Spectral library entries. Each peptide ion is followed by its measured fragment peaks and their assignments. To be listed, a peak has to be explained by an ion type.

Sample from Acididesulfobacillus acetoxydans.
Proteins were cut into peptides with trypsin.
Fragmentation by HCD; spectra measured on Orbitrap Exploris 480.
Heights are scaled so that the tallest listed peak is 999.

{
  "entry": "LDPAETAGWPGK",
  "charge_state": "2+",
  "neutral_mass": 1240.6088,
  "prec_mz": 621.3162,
  "mz_array": [102.056, 129.103, 147.114, 201.124, 229.120, 301.188, 507.259, 615.331, 716.369, 845.418, 916.463, 1013.518],
  "intensity_array": [127, 670, 119, 151, 132, 572, 999, 134, 218, 335, 289, 407],
  "assignment": ["imm. E", "y(1)-H2O", "y(1)", "a(2)", "b(2)", "y(3)", "y(10)++", "y(6)", "y(7)", "y(8)", "y(9)", "y(10)"]
}
P(correct): 0.99

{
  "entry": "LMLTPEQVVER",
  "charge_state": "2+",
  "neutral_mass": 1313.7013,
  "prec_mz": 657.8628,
  "mz_array": [104.054, 175.121, 217.138, 245.133, 346.183, 358.220, 428.732, 459.269, 479.260, 502.303, 526.795, 630.368, 648.858, 759.412, 856.458, 957.507, 1052.566, 1070.588],
  "intensity_array": [47, 116, 470, 391, 53, 88, 306, 60, 58, 46, 118, 117, 65, 55, 999, 398, 58, 356],
  "assignment": ["imm. M", "y(1)", "a(2)", "b(2)", "internal-MLT", "b(3)", "y(7)++", "b(4)", "y(8)++", "y(4)", "y(9)-H2O++", "y(5)", "precursor-H2O++", "y(6)", "y(7)", "y(8)", "y(9)-H2O", "y(9)"]
}
P(correct): 0.99

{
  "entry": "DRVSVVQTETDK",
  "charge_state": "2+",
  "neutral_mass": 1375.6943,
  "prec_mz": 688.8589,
  "mz_array": [101.071, 102.056, 129.103, 130.087, 147.114, 244.130, 255.110, 262.141, 272.138, 345.178, 363.190, 392.721, 434.240, 458.232, 492.232, 529.309, 557.309, 593.279, 622.336, 628.380, 631.344, 656.377, 679.852, 703.341, 721.338, 756.446, 784.434, 820.404, 857.490, 867.467, 885.488, 986.532, 1006.515, 1014.529, 1087.568, 1097.565, 1105.585, 1115.581, 1230.602],
  "intensity_array": [91, 63, 400, 191, 497, 54, 156, 381, 113, 73, 596, 60, 65, 54, 199, 79, 227, 251, 70, 86, 999, 416, 724, 87, 165, 74, 569, 205, 66, 94, 187, 191, 117, 680, 84, 59, 81, 355, 615],
  "assignment": ["imm. Q", "imm. E", "y(1)-H2O", "y(1)-NH3", "y(1)", "y(2)-H2O", "b(2)-NH3", "y(2)", "b(2)", "y(3)-H2O", "y(3)", "b(7)++", "b(8)-H2O++", "b(4)", "y(4)", "a(5)", "b(5)", "y(5)", "y(11)-H2O++", "a(6)", "y(11)++", "b(6)", "precursor-H2O++", "y(6)-H2O", "y(6)", "a(7)", "b(7)", "y(7)", "a(8)", "b(8)-H2O", "b(8)", "a(9)", "y(9)", "b(9)", "y(10)-H2O", "b(10)-H2O", "y(10)", "b(10)", "b(11)"]
}
P(correct): 0.99

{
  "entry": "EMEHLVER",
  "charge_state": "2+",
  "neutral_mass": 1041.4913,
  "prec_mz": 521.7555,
  "mz_array": [102.055, 104.054, 110.072, 175.120, 233.097, 243.082, 249.100, 251.151, 261.092, 267.109, 304.163, 327.191, 362.185, 380.195, 382.708, 391.713, 403.232, 457.235, 509.184, 512.749, 516.316, 527.195, 622.268, 640.284, 653.374, 782.422],
  "intensity_array": [154, 147, 390, 315, 258, 52, 86, 172, 81, 190, 110, 466, 65, 232, 143, 152, 388, 196, 208, 999, 608, 63, 86, 54, 659, 380],
  "assignment": ["a(1)", "imm. M", "imm. H", "y(1)", "a(2)", "b(2)-H2O", "internal-EH-H2O", "internal-HL", "b(2)", "internal-EH", "y(2)", "y(5)++", "internal-EHL-H2O", "internal-EHL", "y(6)-H2O++", "y(6)++", "y(3)", "y(7)++", "b(4)-H2O", "precursor-H2O++", "y(4)", "b(4)", "b(5)-H2O", "b(5)", "y(5)", "y(6)"]
}
P(correct): 0.99